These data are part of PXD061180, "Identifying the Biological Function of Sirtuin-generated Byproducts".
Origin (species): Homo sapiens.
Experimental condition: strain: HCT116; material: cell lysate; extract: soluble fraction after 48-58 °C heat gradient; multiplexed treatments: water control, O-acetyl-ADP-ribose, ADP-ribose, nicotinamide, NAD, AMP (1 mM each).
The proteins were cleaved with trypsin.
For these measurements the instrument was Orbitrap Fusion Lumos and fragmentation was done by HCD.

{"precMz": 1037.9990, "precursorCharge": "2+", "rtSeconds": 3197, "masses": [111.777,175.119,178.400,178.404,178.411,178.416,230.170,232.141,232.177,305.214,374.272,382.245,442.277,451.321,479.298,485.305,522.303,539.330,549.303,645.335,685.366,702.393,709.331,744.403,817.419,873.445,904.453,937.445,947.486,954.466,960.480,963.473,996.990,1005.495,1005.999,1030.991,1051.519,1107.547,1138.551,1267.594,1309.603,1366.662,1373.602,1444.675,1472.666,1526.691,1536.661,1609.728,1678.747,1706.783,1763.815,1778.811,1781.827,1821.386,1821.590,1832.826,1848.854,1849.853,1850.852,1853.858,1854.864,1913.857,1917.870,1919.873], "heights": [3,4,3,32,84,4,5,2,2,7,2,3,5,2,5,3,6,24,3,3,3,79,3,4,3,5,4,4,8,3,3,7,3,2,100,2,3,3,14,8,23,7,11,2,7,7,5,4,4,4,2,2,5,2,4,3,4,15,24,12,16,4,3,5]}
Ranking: {"[+304.2071]-PM[+15.9949]C[+57.0215]VESFSDYPPLGR": "98%"}
Molecular formula: C85[13C]7H140N20[15N]2O28S2
Calculated mass: 2073.9824 Da
Precursor error: +0.5 ppm
Bond coverage: 12 of 14
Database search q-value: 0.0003
Measured neutral mass: 2073.983 Da
Matched peaks: 1005.999: precursor-64^2, 702.393: y(6), 539.330: y(5), 1309.603: b(9)-64, 1138.551: y(10), 1373.602: b(9), 1267.594: y(11), 1526.691: y(13), 1366.662: y(12), 305.214: intact tag, 1472.666: b(10)-64, 522.303: y(5)-17, 873.445: b(5)-64, 442.277: y(4), 1536.661: b(10), 937.445: b(5), 175.119: y(1), 904.453: y(8), 744.403: b(4)-64, 1609.728: y(14)-64, 485.305: b(2)-64, 817.419: y(7), 960.480: b(6)-64, 1051.519: y(9), 549.303: b(2), 645.335: b(3)-64, 685.366: y(6)-17, 709.331: b(3), 1107.547: b(7)-64, 232.141: y(2), 374.272: a(1)